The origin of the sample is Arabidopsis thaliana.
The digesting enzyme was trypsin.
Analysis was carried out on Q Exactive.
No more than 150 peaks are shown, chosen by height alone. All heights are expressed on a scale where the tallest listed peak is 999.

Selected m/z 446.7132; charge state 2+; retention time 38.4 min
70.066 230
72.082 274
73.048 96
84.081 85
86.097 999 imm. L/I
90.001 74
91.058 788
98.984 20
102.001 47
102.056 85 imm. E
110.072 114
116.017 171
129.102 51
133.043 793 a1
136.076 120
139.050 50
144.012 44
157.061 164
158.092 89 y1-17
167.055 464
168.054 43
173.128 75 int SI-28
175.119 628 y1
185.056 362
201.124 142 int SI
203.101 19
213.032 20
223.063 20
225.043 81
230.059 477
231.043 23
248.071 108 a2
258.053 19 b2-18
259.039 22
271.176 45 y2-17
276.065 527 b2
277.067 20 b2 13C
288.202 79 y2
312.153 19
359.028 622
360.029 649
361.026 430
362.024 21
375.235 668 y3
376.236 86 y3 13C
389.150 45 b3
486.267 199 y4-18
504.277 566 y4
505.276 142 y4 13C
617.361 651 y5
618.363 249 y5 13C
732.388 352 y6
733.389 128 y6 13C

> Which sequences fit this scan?
C[+57.0215]DLESIR
Confidence in the match: high, 99%
Next best: none

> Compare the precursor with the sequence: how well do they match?
Referenced to the computed m/z of 446.7133, the error is -0.2 ppm.

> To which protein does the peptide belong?
Ras-related protein RABA5c (RABA5C, P28187), residues 127 to 133; number of other genes with the same peptide: 3.

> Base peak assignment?
m/z 86.097 is labelled imm. L/I, which refers to the immonium ion of leucine or isoleucine.